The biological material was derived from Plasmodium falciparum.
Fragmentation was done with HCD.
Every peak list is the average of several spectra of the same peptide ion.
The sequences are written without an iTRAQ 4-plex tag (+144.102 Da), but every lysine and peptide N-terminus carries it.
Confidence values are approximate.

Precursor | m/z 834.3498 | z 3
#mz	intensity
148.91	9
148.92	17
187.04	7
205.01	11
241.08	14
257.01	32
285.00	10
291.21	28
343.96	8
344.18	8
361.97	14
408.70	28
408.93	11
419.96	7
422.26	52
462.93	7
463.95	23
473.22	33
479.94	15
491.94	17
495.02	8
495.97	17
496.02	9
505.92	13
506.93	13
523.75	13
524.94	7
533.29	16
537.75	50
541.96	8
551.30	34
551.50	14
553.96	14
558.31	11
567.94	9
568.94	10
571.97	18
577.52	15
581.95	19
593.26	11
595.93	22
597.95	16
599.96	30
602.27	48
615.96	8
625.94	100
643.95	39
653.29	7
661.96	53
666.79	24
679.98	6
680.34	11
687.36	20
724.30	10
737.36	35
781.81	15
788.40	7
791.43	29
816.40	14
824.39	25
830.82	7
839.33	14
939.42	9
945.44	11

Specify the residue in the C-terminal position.
K = lysine.

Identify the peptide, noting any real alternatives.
{"RGAEEEEEEEDDDSGEEMK": "confident"}

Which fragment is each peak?
| m/z | ion |
|---|---|
| 291.21 | y1 |
| 344.18 | b5^2+ |
| 408.70 | b6^2+ |
| 422.26 | y2 |
| 473.22 | b7^2+ |
| 533.29 | y3-18 |
| 537.75 | b8^2+ |
| 551.30 | y3 |
| 558.31 | b4 |
| 593.26 | b9-18^2+ |
| 602.27 | b9^2+ |
| 666.79 | b10^2+ |
| 680.34 | y4 |
| 687.36 | b5 |
| 724.30 | b11^2+ |
| 737.36 | y5 |
| 781.81 | b12^2+ |
| 788.40 | a6 |
| 816.40 | b6 |
| 824.39 | y6 |
| 839.33 | b13^2+ |
| 939.42 | y7 |
| 945.44 | b7 |

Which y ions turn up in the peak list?
y1, y2, y3, y4, y5, y6 and y7.